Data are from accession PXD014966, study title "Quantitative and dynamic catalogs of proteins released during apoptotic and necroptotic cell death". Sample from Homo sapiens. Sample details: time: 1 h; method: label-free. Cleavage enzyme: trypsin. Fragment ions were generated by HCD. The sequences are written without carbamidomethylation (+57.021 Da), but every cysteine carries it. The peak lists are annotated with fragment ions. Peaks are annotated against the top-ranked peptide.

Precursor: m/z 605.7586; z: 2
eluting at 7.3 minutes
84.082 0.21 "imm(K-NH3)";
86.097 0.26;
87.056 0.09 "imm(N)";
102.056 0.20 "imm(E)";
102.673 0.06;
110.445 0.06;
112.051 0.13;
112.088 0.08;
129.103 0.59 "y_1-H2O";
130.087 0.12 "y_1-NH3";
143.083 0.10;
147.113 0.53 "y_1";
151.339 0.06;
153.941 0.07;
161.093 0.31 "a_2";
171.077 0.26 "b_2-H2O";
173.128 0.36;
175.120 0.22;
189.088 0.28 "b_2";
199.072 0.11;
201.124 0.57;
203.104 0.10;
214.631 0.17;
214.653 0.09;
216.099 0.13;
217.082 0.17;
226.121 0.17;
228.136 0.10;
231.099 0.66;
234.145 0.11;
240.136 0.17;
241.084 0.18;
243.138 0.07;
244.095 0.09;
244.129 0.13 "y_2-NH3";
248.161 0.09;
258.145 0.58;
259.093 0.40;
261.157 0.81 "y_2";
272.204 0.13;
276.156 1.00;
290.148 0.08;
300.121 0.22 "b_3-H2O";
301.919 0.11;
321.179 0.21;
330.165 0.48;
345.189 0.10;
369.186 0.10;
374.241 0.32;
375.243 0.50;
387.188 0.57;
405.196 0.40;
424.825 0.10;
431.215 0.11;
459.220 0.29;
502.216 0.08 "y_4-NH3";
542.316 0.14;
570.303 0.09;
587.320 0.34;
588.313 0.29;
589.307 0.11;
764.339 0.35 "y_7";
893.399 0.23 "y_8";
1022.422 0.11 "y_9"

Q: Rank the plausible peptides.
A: TSEEGTSEENK (prob. 99%)

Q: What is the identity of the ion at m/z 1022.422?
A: You are looking at y_9 at m/z 1022.422, which corresponds to the last 9 residues (EEGTSEENK), charge 1+.

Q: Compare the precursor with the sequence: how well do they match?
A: Error +2.4 ppm vs. calculated m/z 605.7571.

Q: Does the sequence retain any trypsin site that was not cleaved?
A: No.